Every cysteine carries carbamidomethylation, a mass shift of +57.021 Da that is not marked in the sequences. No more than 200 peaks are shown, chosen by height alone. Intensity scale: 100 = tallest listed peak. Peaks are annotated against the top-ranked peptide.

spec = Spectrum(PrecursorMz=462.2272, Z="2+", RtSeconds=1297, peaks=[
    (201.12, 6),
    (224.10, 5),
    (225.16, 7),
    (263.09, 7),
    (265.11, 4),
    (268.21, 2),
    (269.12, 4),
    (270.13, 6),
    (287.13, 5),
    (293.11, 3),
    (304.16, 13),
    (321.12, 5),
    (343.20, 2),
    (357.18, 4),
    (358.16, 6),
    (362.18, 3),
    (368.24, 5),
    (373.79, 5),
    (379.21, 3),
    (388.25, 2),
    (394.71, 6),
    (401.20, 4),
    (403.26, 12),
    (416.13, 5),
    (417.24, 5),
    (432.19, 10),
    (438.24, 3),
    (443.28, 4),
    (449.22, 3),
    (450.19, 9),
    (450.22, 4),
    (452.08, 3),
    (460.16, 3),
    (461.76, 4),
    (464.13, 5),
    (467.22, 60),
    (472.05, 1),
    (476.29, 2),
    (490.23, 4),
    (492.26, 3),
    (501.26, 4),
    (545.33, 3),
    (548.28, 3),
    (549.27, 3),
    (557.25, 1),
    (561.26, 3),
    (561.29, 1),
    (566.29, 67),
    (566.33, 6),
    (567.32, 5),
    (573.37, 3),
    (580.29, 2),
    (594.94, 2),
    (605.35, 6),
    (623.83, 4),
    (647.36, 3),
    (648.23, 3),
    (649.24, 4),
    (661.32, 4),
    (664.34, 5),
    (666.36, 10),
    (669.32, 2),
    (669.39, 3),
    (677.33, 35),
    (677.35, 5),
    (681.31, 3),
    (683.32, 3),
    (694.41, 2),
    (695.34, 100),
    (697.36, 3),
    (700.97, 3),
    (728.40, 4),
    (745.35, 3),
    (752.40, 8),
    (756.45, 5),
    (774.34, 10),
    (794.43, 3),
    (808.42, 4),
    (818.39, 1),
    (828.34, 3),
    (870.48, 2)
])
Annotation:
304.16	y2+
467.22	y3+
566.29	y4+
695.34	y5+
808.42	y6+
358.16	b3+
287.13	y2-NH3+
548.28	y4-H2O+
549.27	y4-NH3+
677.33	y5-H2O+
201.12	a2+
293.11	internal YE
Rank 1: DLEVYER, 0.99
Modified residues: none
Calculated mass: 922.4396 Da
Error: +0.3 ppm
Explained intensity: 52%
Backbone bonds with an ion: 5 of 6
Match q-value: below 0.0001
Taxon: Brucella abortus
Residues the ladder does not order: E6-R7

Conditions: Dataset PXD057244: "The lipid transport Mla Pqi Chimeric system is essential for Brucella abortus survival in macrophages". The analysed material came from Brucella abortus. The study characterises Mpc, a lipid transport complex with homology to the Mla and Pqi systems, in Brucella abortus, looking at its roles in envelope stress tolerance, macrophage survival and outer membrane vesicle lipid composition. This proteomics dataset is a Strep-tag pull-down of MpcA from a strain carrying chromosomal MpcA-StrepTag, used to identify its interaction partners. Conditions of this sample: material: cell lysate; extract: Strep-tag affinity pull-down of MpcA (MagStrep XT beads). Digestion protease: trypsin. Spectrometer: timsTOF Pro.